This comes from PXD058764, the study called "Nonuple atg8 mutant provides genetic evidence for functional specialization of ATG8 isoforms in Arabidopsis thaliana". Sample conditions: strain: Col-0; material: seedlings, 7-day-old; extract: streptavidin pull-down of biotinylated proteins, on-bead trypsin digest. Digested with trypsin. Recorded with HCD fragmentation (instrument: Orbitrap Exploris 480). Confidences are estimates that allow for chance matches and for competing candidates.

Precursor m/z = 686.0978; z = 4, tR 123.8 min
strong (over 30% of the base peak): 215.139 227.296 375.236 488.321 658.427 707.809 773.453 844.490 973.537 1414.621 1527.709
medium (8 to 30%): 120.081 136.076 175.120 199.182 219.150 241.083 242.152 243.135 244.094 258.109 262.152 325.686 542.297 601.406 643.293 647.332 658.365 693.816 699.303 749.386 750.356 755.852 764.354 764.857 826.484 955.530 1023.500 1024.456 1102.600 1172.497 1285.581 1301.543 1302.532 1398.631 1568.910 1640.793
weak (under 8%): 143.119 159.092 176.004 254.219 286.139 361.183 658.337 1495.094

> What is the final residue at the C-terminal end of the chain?
R, that is, arginine.

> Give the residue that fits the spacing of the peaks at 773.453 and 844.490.
They sit 71.037 apart, and that matches alanine (A) (residue mass 71.037).

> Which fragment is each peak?
y1+ (175.12), y2+ (262.15), y3+ (375.24), y4+ (488.32), y5+ (601.41), y6+ (658.43), y7+ (773.45), y8+ (844.49), y9+ (973.54), b2+ (243.14), b11+ (1285.58), b11++ (643.29), b12+ (1414.62), b12++ (707.81), b13+ (1527.71), b13++ (764.35), b14+ (1640.79), y8-H2O+ (826.48), y9-H2O+ (955.53), y10-H2O++ (542.30), b12-NH3++ (699.30), a2+ (215.14), int. LQ (242.15), int. EN (244.09), int. QE (258.11), int. DGI (286.14), immonium F (120.08), b13++ 13C (764.86)

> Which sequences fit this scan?
IENEEGLTHFDEILQEADGIILSR
How sure: almost certain, 99%
Other possibilities: nothing close

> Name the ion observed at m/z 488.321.
The ion y4+ gives the peak at m/z 488.321; it corresponds to the last 4 residues (ILSR), charge 1+.